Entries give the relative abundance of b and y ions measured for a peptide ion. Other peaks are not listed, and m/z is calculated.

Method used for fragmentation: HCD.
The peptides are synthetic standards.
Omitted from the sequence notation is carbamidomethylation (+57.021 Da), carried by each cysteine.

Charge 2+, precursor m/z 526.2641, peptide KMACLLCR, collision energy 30
175.1190 7 y1
260.1427 6 b2
331.1798 4 b3
335.1496 6 y2
448.2337 9 y3
462.2166 1 y7++
491.2105 1 b4
561.3177 11 y4
604.2946 2 b5
717.3786 2 b6
721.3484 25 y5
792.3855 100 y6
877.4092 1 b7
923.4260 80 y7

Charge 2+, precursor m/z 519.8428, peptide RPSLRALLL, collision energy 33
132.1019 17 y1
245.1860 17 y2
254.1611 3 b2
305.6928 17 b5++
341.2114 7 b6++
397.7534 17 b7++
441.7922 14 y8++
454.2954 31 b8++
698.4923 3 y6
785.5244 12 y7
882.5771 100 y8

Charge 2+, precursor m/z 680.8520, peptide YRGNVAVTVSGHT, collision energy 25
120.0655 2 y1
257.1244 14 y2
314.1459 9 y3
320.1717 3 b2
401.1779 19 y4
500.2463 7 y5
590.3045 5 b5
599.3204 9 y12++
601.2940 17 y6
621.3229 100 b12++
661.3416 4 b6
760.4100 20 b7
771.3995 3 y8
861.4577 6 b8
960.5261 17 b9
1041.5323 4 y11
1047.5582 9 b10
1104.5796 30 b11

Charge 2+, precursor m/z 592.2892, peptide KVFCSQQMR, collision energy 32
175.1190 8 y1
228.1707 8 b2
306.1594 2 y2
375.2391 3 b3
405.1733 3 y6++
434.2180 3 y3
478.7075 2 y7++
535.2697 1 b4
562.2766 6 y4
649.3086 19 y5
750.3604 1 b6
809.3393 31 y6
878.4189 1 b7
956.4077 100 y7
1009.4594 4 b8
1055.4761 38 y8

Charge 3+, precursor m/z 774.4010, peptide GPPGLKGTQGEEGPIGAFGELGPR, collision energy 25
155.0815 24 b2
175.1190 2 y1
252.1343 3 b3
272.1717 6 y2
309.1557 2 b4
329.1932 14 y3
388.2085 3 y7++
422.2398 10 b5
442.2773 9 y4
508.7798 1 y10++
511.7669 6 b11++
550.3348 4 b6
557.3062 56 y11++
571.3198 5 y5
576.2882 11 b12++
585.8170 31 y12++
604.7990 18 b13++
607.3562 2 b7
628.3413 34 y6
650.3383 6 y13++
653.3253 13 b14++
708.4039 3 b8
709.8674 18 b15++
738.3781 10 b16++
743.3702 3 y15++
775.4097 98 y7
836.4625 9 b9
846.4468 31 y8
847.4308 16 b18++
893.4839 4 b10
903.4683 100 y9
940.4629 2 b20++
950.4816 3 y19++
1016.5524 11 y10
1022.5266 14 b11
1035.5343 4 y21++
1084.0608 25 y22++
1113.6051 21 y11
1151.5691 21 b12
1170.6266 14 y12
1208.5906 27 b13
1299.6692 4 y13